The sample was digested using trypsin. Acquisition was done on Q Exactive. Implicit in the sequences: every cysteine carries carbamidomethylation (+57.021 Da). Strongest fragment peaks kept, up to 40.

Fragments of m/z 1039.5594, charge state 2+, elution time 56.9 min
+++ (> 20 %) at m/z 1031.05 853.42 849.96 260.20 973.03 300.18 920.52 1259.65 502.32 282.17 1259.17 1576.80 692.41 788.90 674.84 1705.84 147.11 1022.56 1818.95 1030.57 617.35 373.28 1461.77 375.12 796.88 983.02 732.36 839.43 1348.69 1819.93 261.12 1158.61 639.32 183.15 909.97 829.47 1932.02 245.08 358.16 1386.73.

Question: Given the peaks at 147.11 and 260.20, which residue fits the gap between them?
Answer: The observed gap, 113.09, agrees with the residue mass of leucine or isoleucine (L/I), 113.08.

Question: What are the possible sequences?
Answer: LPPRLDIDENNALDELLK, 0.99

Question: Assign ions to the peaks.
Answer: 1031.05 p-NH3++; 853.42 b15++; 260.20 y2+; 920.52 b8+; 1259.65 b11-H2O+; 502.32 y4+; 1576.80 b14+; 692.41 b6+; 788.90 b14++; 674.84 b12++; 1705.84 b15+; 147.11 y1+; 617.35 y5+; 373.28 y3+; 1461.77 b13+; 983.02 y17++; 1348.69 b12+; 1158.61 y10+; 639.32 b11++; 183.15 a2+; 909.97 b16++; 1932.02 b17+; 245.08 internal DE; 358.16 internal IDE

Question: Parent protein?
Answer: Lipoprotein (MXAN_4747, Q1D364), residues 379 to 396.

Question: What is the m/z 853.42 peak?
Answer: Identity of m/z 853.42: b15++ - the first 15 residues (LPPRLDIDENNALDE), charge 2+.

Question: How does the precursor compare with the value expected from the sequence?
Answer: The theoretical value, m/z 1039.5600, yields a relative error of -0.6 ppm.

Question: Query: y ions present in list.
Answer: y1, y2, y3, y4, y5, y10 and y17.